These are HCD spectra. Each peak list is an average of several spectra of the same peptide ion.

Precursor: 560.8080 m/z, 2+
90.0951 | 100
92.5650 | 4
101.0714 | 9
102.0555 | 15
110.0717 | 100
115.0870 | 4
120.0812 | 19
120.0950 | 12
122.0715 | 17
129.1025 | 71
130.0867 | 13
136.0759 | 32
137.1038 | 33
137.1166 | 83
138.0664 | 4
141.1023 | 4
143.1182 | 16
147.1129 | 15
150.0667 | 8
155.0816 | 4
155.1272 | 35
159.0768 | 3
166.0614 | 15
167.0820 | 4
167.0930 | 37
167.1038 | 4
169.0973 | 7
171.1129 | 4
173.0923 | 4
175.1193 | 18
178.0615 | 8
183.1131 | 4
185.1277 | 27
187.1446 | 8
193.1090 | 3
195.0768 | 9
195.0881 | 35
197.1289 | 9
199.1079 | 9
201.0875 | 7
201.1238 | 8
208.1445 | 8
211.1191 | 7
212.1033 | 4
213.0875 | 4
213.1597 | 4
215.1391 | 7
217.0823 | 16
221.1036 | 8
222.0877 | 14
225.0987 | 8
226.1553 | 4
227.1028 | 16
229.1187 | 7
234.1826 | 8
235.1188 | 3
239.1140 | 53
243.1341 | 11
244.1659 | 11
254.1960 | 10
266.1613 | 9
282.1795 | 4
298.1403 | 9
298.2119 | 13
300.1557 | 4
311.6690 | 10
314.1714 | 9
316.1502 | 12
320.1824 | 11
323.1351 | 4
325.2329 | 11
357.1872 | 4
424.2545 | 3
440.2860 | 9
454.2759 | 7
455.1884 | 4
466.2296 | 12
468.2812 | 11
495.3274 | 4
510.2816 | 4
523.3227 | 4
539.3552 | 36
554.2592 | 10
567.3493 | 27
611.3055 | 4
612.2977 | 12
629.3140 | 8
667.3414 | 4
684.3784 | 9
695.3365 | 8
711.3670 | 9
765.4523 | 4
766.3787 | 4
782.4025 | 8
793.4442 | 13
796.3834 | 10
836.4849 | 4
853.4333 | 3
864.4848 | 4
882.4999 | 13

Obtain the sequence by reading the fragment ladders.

Precursor record: m/z 560.8080 | charge 2+ | neutral mass 1119.601 Da.

y series (read from the C-terminus; start 19.018, water plus a proton):
y1 155.1272: +136.1094 = K(+8.01)
y2 254.1960: +99.0688 = V
y3 325.2329: +71.0369 = A
y4 454.2759: +129.0430 = E
y ion 882.4999: +428.2240 = an open gap
From the last y ion to the intact peptide (MH+): 238.11 = a gap (could be H + T, in either order)

The b ions, taken from the N-terminus, build up from a proton (1.007):
b2 239.1140: +238.1067 = a gap (could be H + T, in either order)
b4 455.1884: +216.0744 = a gap (could be C + L/I, or D + T, or E + S, in either order)
b5 554.2592: +99.0708 = V
b6 667.3414: +113.0822 = L/I
b7 796.3834: +129.0420 = E
Interval from the last b ion to the full peptide (MH+ less H2O): 306.21 = an open gap

Combined: {238.1067}{216.0744}VLEAVK(+8). These steps give only the mass of each gap. Each L may be isoleucine.

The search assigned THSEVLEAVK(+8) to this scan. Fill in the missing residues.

238.1067 Da is TH, whose residues add up to 238.107.
216.0744 Da is SE, whose residues add up to 216.075.
Peptide mass: 1119.602 Da (calculated).

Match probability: 99%
Assigned peaks: 110.07: H immonium, 137.12: y1-H2O+, 239.11: b2+, 155.13: y1+, 102.06: E immonium, 882.50: y8+, 316.15: internal-SEV, 325.23: y3+, 554.26: b5+, 796.38: b7+, 254.20: y2+, 314.17: internal-LEA, 298.14: internal-SEV-H2O, 221.10: b2-H2O+, 211.12: a2+, 454.28: y4+, 864.48: y8-H2O+, 667.34: b6+, 510.28: y9++, 455.19: b4+, 300.16: internal-EAV